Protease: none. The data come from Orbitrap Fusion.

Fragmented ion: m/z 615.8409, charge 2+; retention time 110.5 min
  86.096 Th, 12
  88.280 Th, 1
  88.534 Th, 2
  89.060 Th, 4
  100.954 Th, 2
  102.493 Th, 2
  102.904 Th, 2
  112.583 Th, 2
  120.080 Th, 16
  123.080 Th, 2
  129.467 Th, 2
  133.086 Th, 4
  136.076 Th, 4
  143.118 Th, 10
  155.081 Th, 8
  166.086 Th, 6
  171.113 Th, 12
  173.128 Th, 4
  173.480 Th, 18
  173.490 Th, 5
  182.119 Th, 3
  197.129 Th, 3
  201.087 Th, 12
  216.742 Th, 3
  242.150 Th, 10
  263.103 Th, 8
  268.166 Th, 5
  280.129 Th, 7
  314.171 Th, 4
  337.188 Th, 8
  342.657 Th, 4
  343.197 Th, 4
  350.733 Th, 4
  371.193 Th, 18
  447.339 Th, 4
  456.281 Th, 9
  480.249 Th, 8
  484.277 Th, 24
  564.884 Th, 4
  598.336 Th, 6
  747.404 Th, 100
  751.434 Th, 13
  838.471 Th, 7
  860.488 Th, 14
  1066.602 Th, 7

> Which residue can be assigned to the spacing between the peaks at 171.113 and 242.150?
Measured gap 71.037 versus residue mass 71.037: a match to alanine (A).

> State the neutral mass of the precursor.
1229.667 Da, where the mass equals 2 times (m/z − 1.00728).

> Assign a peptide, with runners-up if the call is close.
1. GLAEIPGLSINF (prob. 99%)

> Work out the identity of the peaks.
86.10 = immonium L/I | 120.08 = immonium F | 143.12 = a2 | 155.08 = int(PG) | 166.09 = y1 | 171.11 = b2 | 201.09 = int(AE) | 242.15 = b3 | 263.10 = y2-NH3 | 268.17 = int(IPG) | 280.13 = y2 | 314.17 = int(LAE) | 343.20 = a4 | 371.19 = b4 | 456.28 = a5 | 480.25 = y4 | 484.28 = b5 | 747.40 = y7 | 751.43 = b8 | 838.47 = b9 | 860.49 = y8

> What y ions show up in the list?
y1, y2, y4, y7 and y8.